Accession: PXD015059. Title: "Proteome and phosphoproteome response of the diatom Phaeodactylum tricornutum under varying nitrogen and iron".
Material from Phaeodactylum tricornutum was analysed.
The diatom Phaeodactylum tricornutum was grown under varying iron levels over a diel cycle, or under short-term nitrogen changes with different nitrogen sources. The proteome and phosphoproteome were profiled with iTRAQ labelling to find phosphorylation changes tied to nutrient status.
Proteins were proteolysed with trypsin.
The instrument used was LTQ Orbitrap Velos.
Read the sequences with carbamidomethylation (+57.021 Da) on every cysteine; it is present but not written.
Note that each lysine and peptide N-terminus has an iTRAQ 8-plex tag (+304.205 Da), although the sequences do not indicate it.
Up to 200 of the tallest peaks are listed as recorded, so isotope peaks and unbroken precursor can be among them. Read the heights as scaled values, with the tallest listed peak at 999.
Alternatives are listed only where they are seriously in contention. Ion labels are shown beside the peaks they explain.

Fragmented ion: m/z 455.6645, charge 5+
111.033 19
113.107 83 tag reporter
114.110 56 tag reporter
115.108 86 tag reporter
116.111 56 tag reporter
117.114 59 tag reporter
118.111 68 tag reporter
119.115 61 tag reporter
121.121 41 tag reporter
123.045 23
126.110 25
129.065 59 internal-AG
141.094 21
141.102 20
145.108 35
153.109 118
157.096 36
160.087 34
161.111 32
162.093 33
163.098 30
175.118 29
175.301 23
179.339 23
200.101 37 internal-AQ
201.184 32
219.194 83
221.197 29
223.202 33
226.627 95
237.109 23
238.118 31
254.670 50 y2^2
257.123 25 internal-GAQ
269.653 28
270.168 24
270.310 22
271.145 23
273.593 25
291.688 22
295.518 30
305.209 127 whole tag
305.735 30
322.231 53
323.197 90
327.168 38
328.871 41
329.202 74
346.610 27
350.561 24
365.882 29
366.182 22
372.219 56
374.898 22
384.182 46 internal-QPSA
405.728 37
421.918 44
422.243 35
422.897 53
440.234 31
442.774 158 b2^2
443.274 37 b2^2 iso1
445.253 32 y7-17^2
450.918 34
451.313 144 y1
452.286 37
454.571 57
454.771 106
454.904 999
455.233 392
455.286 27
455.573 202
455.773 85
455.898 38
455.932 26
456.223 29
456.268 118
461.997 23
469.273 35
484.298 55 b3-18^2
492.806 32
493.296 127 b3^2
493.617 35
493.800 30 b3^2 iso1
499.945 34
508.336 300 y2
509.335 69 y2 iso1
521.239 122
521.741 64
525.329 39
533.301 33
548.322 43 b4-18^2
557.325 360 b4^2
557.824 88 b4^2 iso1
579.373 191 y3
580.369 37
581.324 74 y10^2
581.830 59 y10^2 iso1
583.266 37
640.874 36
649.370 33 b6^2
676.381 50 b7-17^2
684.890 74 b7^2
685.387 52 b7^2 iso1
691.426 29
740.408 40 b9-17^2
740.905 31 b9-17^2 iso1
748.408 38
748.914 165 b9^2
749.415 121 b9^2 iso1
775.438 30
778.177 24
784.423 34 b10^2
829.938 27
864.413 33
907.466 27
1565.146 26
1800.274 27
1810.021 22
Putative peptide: M(+15.99)KTQPSAAGAQAGK (99%)
Modifications: oxidation on M1 | Calculated monoisotopic mass: 2273.2930 Da | Precursor error: -3.0 ppm | Taxon: Phaeodactylum tricornutum | Observed mass: 2273.286 Da | Order taken from the database: M1-K2, P5-S6, A8-G9